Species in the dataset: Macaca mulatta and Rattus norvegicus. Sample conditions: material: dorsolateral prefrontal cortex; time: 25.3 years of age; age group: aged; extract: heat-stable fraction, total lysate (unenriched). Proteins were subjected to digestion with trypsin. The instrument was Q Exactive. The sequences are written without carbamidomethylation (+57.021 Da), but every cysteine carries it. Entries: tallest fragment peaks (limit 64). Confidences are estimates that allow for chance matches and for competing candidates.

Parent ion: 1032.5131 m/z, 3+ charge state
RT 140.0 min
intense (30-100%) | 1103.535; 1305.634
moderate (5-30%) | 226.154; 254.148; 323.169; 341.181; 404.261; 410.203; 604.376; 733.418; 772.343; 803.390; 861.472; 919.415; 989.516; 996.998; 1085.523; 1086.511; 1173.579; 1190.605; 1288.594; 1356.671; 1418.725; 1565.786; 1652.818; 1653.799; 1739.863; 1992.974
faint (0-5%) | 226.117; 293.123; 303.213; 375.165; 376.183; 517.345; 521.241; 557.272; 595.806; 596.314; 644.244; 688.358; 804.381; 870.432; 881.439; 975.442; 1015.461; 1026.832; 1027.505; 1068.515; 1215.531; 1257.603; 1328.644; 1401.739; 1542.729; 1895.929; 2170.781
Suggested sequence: KPSENTDFLAPGVSSFIDSNQQESITKR
Confidence in the match: very high, 99%
Elemental formula: C133H211N37O48
Precursor error: -1.0 ppm
Intensity explained: 79%
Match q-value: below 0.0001
Order not fixed by the main ion series: K1-P2, S3-D7, L9-A10, N20-Q21, K27-R28
Peak assignments: 226.117 -> int APG, 226.154 -> b2, 254.148 -> int PGV, 303.213 -> y2, 341.181 -> int PGVS, 376.183 -> int DFL, 404.261 -> y3, 517.345 -> y4, 595.806 -> y10^2, 604.376 -> y5, 733.418 -> y6, 772.343 -> b7, 861.472 -> y7, 870.432 -> y15^2, 919.415 -> b8, 1015.461 -> b9-NH3, 1026.832 -> prec-NH3^3, 1085.523 -> b10-H2O, 1086.511 -> b10-NH3, 1103.535 -> b10, 1173.579 -> y10-NH3, 1190.605 -> y10, 1257.603 -> b12, 1288.594 -> y11-NH3, 1305.634 -> y11, 1356.671 -> b13, 1418.725 -> y12, 1565.786 -> y13, 1652.818 -> y14, 1739.863 -> y15, 1895.929 -> y17, 1992.974 -> b19